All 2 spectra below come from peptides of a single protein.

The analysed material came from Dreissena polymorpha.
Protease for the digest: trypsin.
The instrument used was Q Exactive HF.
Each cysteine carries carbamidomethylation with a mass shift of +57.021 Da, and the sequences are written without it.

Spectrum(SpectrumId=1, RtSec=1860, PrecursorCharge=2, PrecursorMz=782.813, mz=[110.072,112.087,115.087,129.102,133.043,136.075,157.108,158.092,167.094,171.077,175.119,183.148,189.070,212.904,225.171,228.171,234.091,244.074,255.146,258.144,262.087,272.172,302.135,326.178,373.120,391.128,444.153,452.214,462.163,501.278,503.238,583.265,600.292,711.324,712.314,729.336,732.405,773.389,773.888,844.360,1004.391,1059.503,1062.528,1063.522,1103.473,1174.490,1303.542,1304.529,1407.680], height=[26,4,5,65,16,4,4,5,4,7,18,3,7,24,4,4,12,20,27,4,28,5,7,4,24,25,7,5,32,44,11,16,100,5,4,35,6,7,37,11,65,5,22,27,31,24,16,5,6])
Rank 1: CTEAVCDEPPCAR
Conf.: confident
Other contenders: none found
Annotated peaks:
- R-NH3 immonium, 112.087
- a(1), 133.043
- y(1)-H2O, 157.108
- y(1)-NH3, 158.092
- y(1), 175.119
- a(2), 234.091
- b(2)-H2O, 244.074
- b(2), 262.087
- TEA internal, 302.135
- b(3)-H2O, 373.120
- b(3), 391.128
- b(4)-H2O, 444.153
- b(4), 462.163
- y(4), 503.238
- y(5)-NH3, 583.265
- y(5), 600.292
- y(6)-H2O, 711.324
- y(6)-NH3, 712.314
- y(6), 729.336
- y(7), 844.360
- y(8), 1004.391
- y(9), 1103.473
- y(10), 1174.490
- y(11), 1303.542

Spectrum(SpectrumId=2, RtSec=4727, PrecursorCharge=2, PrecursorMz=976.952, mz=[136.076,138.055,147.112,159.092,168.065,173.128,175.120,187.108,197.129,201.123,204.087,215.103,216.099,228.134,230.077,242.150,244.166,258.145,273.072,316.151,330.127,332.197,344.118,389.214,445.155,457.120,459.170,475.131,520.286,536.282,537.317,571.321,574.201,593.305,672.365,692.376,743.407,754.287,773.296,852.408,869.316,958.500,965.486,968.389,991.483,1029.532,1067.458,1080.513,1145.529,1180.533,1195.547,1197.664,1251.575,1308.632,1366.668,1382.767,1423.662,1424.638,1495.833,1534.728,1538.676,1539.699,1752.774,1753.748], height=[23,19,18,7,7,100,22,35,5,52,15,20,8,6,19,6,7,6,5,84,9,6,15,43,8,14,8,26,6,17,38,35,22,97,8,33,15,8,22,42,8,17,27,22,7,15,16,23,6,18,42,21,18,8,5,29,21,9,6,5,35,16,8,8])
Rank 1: TVDVDDLDDLCVGFGGQK
Conf.: confident
Other contenders: none found
Annotated peaks:
- y(1), 147.112
- a(2), 173.128
- VD-CO internal, 187.108
- b(2), 201.123
- VD internal, 215.103
- y(2)-NH3, 258.145
- b(3), 316.151
- DVD internal, 330.127
- y(3), 332.197
- y(4), 389.214
- DVDD internal, 445.155
- DDLD internal, 459.170
- y(5), 536.282
- y(6), 593.305
- y(7), 692.376
- y(8), 852.408
- y(9), 965.486
- y(10), 1080.513
- y(11), 1195.547
- y(12), 1308.632
- y(13), 1423.662
- y(14), 1538.676
- y(16), 1752.774

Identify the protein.
Uncharacterized protein (DPMN_083226, A0A9D4BI20).

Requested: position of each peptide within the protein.
CTEAVCDEPPCAR (412-424), TVDVDDLDDLCVGFGGQK (454-471).

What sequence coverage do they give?
The peptides include 31 of the 741 residues of the protein (4%).